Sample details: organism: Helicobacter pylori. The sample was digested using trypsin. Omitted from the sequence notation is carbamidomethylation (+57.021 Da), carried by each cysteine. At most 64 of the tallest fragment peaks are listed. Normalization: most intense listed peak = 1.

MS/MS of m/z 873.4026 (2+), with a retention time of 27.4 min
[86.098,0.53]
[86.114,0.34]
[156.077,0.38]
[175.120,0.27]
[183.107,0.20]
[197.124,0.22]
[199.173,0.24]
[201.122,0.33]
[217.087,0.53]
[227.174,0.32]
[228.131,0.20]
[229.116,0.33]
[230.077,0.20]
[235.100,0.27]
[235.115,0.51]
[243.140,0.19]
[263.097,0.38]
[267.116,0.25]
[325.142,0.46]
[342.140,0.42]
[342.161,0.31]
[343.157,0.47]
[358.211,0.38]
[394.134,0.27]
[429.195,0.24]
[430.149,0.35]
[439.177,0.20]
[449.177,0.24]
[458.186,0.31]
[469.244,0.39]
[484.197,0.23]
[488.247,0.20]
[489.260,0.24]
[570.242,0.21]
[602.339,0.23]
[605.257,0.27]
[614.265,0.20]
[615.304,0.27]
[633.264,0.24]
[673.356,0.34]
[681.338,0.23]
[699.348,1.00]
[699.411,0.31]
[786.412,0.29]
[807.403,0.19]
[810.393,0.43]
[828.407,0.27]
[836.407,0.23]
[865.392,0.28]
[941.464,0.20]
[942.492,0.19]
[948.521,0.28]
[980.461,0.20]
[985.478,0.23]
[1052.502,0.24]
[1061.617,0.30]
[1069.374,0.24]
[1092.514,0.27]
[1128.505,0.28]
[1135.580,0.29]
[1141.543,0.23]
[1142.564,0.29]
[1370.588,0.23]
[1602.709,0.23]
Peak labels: 156.077 (y1 +H); 342.161 (y2 +W); 699.348 (y5 +PFL); 828.407 (y6 +E); 263.097 (b2 +FD); 605.257 (b5 +LND); 810.393 (y6-H2O); 1052.502 (y8-H2O); 86.098 (immonium L/I)
Interpretation: FDLNDAEIEPFLWH
Est. probability: 65%
Alternatives: none of these (prob. 35%)